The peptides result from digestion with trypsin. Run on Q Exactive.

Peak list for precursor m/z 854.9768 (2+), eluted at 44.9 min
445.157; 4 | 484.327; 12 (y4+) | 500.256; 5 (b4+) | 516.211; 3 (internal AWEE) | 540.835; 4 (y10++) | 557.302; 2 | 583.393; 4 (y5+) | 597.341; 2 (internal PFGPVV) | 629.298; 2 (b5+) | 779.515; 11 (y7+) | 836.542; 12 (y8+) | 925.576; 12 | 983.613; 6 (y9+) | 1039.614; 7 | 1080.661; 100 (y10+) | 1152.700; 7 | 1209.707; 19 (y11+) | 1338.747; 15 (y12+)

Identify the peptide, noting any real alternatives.
IAWEEPFGPVVPVLR
Confidence: very strong, 99%

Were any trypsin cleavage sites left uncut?
Missed sites: 0.

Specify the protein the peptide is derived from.
NADP-dependent glyceraldehyde-3-phosphate dehydrogenase (ALDH11A3, Q1WIQ6), residues 387 to 401 (not unique: other genes encoding it, 2).

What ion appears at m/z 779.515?
The peak at m/z 779.515 is the ion y7+, which here means the last 7 residues (PVVPVLR), charge 1+.

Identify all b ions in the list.
b4 and b5.